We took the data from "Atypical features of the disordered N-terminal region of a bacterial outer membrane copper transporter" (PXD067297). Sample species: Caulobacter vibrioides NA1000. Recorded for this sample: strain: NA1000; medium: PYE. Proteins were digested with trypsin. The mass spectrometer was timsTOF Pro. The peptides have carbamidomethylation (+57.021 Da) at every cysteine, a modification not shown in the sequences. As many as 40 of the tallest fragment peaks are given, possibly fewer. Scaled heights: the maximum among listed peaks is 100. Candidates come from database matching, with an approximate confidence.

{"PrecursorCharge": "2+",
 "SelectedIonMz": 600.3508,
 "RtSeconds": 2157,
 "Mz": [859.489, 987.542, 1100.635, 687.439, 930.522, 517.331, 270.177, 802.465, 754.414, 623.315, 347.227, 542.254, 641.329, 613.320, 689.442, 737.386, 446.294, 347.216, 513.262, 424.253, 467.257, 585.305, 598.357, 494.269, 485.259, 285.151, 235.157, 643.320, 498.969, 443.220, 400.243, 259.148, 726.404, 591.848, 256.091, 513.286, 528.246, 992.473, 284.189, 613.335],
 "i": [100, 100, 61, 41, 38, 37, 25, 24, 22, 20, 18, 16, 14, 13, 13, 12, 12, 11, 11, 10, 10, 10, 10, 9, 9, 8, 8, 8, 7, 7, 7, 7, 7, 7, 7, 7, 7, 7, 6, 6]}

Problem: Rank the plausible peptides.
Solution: VIGAGDGLAVLSK (0.99)

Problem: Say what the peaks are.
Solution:
270.177,b3
347.227,y3
446.294,y4
494.269,y11^2
513.262,b6
517.331,y5
591.848,parent-17^2
687.439,y7
754.414,b9
802.465,y8
859.489,y9
930.522,y10
987.542,y11
1100.635,y12

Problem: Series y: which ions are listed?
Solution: y3, y4, y5, y7, y8, y9, y10, y11 and y12.

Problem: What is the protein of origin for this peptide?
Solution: Potassium channel protein (CCNA_01688, A0A0H3CA15), residues 324 to 336.

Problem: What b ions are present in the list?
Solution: b3, b6 and b9.